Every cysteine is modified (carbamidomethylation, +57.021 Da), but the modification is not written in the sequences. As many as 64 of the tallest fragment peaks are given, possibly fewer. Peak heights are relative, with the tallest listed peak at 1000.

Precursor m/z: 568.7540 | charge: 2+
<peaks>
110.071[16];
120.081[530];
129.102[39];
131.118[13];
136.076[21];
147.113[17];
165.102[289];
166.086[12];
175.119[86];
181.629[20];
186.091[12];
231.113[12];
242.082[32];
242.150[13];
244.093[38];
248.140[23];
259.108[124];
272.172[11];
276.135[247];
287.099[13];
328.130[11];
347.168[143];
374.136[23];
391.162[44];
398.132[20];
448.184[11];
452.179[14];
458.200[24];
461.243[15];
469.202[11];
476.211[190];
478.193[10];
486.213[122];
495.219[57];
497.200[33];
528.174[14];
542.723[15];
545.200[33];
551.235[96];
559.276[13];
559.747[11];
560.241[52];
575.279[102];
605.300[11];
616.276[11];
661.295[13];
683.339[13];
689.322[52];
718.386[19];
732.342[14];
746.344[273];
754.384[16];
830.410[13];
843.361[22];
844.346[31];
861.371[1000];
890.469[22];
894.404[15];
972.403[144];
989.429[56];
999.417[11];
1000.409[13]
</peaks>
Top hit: FQDGNVEGDR
Confidence: confident
Other contenders: none
Elemental formula: C46H69N15O19
Error: +3.5 ppm
Cleavages seen: 8 of 9
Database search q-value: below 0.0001
Stretches of unproven order: G8-D9
Fragment annotation: 861.37 y8 | 120.08 imm. F | 746.34 y7 | 276.14 b2 | 476.21 y4 | 972.40 y9-17 | 347.17 y3 | 259.11 b2-17 | 486.21 y9-18^2+ | 575.28 y5 | 175.12 y1 | 495.22 y9^2+ | 989.43 y9 | 689.32 y6 | 560.24 prec-17^2+ | 391.16 b3 | 244.09 internal-QD | 545.20 b5-17 | 844.35 y8-17 | 458.20 y4-18 | 374.14 b3-17 | 248.14 a2 | 843.36 y8-18 | 661.30 b6 | 287.10 internal-DGN | 559.75 prec-18^2+ | 448.18 b4

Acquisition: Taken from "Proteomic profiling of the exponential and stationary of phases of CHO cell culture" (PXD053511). The sample under study is from Cricetulus griseus. Recorded for this sample: strain: CHO-K1GS (non-antibody producing); material: cell pellet; medium: CD FortiCHO with 4 mM L-glutamine; treatment: cycloheximide before harvest; dose: 100 µg/ml for 5 min; time: 96 h (exponential phase). Digested with trypsin. Setup: Orbitrap Eclipse, HCD.